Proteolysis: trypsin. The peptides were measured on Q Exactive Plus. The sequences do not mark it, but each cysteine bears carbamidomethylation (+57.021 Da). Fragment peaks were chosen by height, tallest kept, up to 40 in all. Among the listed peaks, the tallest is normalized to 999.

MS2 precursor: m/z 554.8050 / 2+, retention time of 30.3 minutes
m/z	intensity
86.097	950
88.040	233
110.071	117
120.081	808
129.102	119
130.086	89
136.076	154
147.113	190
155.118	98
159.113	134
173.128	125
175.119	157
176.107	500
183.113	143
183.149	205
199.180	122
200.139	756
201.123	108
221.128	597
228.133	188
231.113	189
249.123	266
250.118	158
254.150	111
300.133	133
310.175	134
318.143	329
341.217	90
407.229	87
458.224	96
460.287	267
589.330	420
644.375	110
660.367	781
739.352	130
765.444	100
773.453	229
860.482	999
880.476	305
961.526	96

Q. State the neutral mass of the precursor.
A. Using (m/z − 1.00728) × 2, the mass is 1107.595 Da.

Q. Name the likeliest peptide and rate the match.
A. FTSLAEATLR
Conf.: 99%

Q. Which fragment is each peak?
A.
86.10	L/I immonium
120.08	F immonium
173.13	internal-SL-CO
175.12	y1
183.11	internal-SL-H2O
201.12	internal-SL
221.13	a2
231.11	b2-H2O
249.12	b2
318.14	b3-H2O
460.29	y4
589.33	y5
660.37	y6
773.45	y7
860.48	y8
961.53	y9

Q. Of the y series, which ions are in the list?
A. y1, y4, y5, y6, y7, y8 and y9.

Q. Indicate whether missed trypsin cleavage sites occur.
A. No site was missed.